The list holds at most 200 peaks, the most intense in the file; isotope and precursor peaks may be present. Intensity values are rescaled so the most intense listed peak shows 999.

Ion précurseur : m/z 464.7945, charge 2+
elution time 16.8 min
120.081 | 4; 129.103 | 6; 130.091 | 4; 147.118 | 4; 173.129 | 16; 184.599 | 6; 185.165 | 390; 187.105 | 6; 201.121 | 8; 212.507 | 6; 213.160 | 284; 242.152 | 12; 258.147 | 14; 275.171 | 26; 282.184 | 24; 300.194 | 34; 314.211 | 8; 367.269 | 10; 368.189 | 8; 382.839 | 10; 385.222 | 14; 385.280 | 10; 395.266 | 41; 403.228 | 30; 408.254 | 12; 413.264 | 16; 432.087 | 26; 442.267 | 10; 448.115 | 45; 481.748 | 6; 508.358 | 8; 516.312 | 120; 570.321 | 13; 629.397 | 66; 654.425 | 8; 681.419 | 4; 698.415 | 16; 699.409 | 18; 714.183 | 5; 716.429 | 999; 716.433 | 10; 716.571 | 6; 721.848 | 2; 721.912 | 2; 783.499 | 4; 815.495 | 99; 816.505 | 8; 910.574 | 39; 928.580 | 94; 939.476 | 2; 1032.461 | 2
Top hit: LVSILQQK
Chance of being right: 0.99
Other possibilities: none close
Modifications: none | Elemental formula: C42H77N11O12 | Monoisotopic mass: 927.5753 Da | Precursor error: -0.9 ppm | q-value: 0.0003 | Measured neutral mass: 927.574 Da
Peak assignments:
y6 716.429
a2 185.165
b2 213.160
y4 516.312
y7 815.495
parent 928.580
y5 629.397
b4-H2O 395.266
b3 300.194
y3 403.228
y2 275.171
b3-H2O 282.184
y6-NH3 699.409
y6-H2O 698.415
y3-H2O 385.222
y2-NH3 258.147
y7++ 408.254
SILQ internal 442.267
b5-H2O 508.358
b6 654.425
y7 iso1 816.505
y1-H2O 129.103
VS internal 187.105

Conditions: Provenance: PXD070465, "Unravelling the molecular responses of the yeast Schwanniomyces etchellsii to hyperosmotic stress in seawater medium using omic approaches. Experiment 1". Recorded for this sample: organism: Schwanniomyces etchellsii; strain: CECT 11406; material: yeast cells. The peptides come from proteins digested with trypsin. Spectra from TripleTOF 6600+.